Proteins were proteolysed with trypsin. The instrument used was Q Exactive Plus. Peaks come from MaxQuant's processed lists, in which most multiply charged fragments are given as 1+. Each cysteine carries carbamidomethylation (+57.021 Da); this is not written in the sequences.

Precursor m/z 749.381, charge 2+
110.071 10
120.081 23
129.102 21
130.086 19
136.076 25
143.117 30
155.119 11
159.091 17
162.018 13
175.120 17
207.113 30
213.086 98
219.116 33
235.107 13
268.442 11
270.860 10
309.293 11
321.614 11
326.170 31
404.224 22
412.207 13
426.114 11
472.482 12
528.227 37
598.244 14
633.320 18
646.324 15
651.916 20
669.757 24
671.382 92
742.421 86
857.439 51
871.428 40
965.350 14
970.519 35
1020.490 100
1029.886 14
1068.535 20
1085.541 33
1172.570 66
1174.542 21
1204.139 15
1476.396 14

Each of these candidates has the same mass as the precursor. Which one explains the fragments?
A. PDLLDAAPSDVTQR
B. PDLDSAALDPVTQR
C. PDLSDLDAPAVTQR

Choice C (PDLSDLDAPAVTQR). b and y ions that find a matching peak: 5 for A, 7 for B and 11 for C.

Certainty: very high, 99%
Labelled peaks:
175.120  y1
213.086  b2
326.170  b3
404.224  y3
528.227  b5
671.382  y6
742.421  y7
857.439  y8
970.519  y9
1068.535  y10-NH3
1085.541  y10
1172.570  y11